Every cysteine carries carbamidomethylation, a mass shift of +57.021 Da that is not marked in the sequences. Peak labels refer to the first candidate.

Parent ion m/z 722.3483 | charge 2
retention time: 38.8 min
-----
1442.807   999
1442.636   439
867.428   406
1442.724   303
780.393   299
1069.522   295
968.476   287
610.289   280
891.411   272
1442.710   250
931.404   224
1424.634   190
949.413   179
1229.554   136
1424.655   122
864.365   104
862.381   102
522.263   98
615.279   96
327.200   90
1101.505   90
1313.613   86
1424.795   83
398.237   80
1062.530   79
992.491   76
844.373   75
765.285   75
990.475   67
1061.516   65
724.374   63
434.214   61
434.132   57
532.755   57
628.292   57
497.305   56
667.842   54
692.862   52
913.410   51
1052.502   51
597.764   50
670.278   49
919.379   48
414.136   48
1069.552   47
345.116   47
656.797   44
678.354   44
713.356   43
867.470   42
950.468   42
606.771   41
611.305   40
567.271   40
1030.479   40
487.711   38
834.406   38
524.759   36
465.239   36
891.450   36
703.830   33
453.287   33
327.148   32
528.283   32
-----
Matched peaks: 434.214: y_8^2, 606.771: y_11-17^2, 610.289: y_5, 615.279: y_11^2, 656.797: y_12-18^2, 780.393: y_7, 834.406: b_8, 867.428: y_8, 950.468: y_9-18, 968.476: y_9, 1052.502: y_10-17, 1069.522: y_10, 1229.554: y_11
Peptide call: LTCTTSGLSFNSR (99%)
Modified residues: only the fixed ones | Calculated monoisotopic mass: 1442.6824 Da | Precursor mass error: -0.2 ppm | Intensity explained: 28% | Cleavages seen: 6 of 12 | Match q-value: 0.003 | From protein: Ig-like domain-containing protein (A0A8C9Z5F5) | Position in protein: 18-30 | Precursor neutral mass: 1442.682 Da

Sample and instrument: Enzyme used for proteolysis: trypsin. The mass spectrometer was timsTOF Pro.